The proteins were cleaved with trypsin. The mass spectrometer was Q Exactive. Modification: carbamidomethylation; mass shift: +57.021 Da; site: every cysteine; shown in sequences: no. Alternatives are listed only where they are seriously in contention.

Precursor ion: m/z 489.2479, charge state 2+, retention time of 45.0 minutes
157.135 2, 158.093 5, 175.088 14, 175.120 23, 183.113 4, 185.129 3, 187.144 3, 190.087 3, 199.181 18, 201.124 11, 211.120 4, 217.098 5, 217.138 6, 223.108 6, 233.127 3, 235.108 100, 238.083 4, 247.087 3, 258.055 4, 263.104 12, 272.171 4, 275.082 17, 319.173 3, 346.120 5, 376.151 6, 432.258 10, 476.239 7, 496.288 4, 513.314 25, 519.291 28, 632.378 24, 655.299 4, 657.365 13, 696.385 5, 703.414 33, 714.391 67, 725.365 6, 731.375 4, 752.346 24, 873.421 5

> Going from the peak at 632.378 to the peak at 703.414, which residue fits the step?
Measured gap 71.036 versus residue mass 71.037: a match to alanine (A).

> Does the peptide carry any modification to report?
No modifications to list.

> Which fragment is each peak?
y1-17 = 158.093 | y1 = 175.120 | a2 = 247.087 | b2-17 = 258.055 | b2 = 275.082 | y3 = 319.173 | b3 = 346.120 | y4 = 432.258 | y5 = 519.291 | y6 = 632.378 | y7 = 703.414

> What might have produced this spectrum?
NCALSLGSR
Confidence: 90%
Next best: none close

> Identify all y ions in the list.
y1, y3, y4, y5, y6 and y7.

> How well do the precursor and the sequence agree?
Expected m/z 489.2453; deviation +5.3 ppm.

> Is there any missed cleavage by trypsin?
Count: 0.

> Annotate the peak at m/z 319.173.
The annotation at m/z 319.173 is y3, which stands for the last 3 residues (GSR), charge 1+.